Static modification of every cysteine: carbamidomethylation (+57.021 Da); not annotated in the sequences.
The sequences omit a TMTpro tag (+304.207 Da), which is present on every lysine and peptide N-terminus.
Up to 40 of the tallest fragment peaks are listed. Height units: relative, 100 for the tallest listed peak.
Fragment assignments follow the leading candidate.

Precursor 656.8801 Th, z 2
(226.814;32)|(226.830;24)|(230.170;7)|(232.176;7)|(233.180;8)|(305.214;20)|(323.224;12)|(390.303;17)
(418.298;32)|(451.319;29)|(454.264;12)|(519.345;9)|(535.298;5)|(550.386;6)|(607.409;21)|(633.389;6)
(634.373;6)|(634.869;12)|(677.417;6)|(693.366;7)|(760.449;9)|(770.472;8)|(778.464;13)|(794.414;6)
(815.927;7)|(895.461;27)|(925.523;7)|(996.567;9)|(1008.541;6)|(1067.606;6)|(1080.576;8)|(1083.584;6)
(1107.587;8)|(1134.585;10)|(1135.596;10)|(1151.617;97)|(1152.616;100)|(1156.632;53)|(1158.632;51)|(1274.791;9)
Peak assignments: b1 (418.30), y9 (895.46), whole tag (305.21), a1 (390.30), b5 (778.46), b2 (519.35), b7 (996.57), b5-H2O (760.45), y7 (693.37), b6 (925.52), b8 (1067.61), y8 (794.41), b4 (677.42), y5 (535.30)
Call: ITTGTFAAAR, 0.99
PTMs: only the fixed ones; Monoisotopic mass: 1311.7471 Da; Intensity explained: 24%; Bond coverage: 8 of 9; Protein: Phage related tail fibre protein (Bd2565, Q6MK48)

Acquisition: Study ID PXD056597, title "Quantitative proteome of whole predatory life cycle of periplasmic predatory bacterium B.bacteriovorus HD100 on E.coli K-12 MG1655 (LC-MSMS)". Taxon: Bdellovibrio bacteriovorus HD100. Recorded for this sample: strain: HD100 and K-12 MG1655; material: cell pellet; genotype: wild type; medium: Ca/HEPES buffer. Proteolysis: trypsin. Tandem mass spectra were obtained on Orbitrap Fusion Lumos.